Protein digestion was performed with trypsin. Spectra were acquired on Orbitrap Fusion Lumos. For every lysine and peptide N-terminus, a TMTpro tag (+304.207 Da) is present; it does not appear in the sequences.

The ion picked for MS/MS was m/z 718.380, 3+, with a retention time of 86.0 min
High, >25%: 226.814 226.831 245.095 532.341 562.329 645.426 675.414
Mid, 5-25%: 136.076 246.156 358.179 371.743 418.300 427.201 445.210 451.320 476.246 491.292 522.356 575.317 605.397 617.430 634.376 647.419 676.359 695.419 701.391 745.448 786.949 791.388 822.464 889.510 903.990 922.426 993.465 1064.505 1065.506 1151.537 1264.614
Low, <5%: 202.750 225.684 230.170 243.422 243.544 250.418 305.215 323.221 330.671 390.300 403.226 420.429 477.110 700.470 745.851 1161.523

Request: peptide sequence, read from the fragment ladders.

The precursor at m/z 718.380 with charge 3+ has a neutral mass of 2152.118 Da.

The y-ion series, read from the C-terminus, with a start of 19.018 (water plus a proton):
y2 246.156: +227.138 = a gap that may be A + R, or L/I + N, or Q + V (this step gives no order)
y4 476.246: +230.090 = a gap that may be E + T, or M + V (this step gives no order)
y5 575.317: +99.071 = V
y6 676.359: +101.042 = T
y7 791.388: +115.029 = D
y8 922.426: +131.038 = M
y9 993.465: +71.039 = A
y10 1064.505: +71.040 = A
y11 1151.537: +87.032 = S
y12 1264.614: +113.077 = L/I
Delta mass, final y ion to intact peptide (MH+): 888.51 = a gap, left open

Beginning at a proton (1.007), read the b ions from the N-terminus:
b1 418.300: +417.293 = L/I with the terminal +304.21
b2 532.341: +114.041 = N
b3 645.426: +113.085 = L/I
b5 889.510: +244.084 = a gap that may be D + E, or M(+15.99) + P (this step gives no order)

These singly charged ions give only part of the sequence: LNL(244.084 Da)LSAAMDTV(230.090 Da)(227.138 Da). L is written for L/I.

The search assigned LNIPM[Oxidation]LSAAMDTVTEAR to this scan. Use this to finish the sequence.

Gap 244.084 -> PM[Oxidation] (244.088)
Gap 230.090 -> TE (230.090)
Gap 227.138 -> AR (227.138)
Whole peptide: calculated 2152.119 Da, measured 2152.118.

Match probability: 99%
Peak identities:
ion	m/z
y2	246.156
y4	476.246
y5	575.317
y6	676.359
y7	791.388
y8	922.426
y9	993.465
y10	1064.505
y11	1151.537
y12	1264.614
b1	418.300
b2	532.341
b3	645.426
b5	889.510
y14-H2O^2+	745.851
a1	390.300
a3	617.430
int(PM[Oxidation])	245.095
int(IPM[Oxidation])	358.179
int(PM[Oxidation]LS)	445.210
intact tag	305.215
y10 isotope	1065.506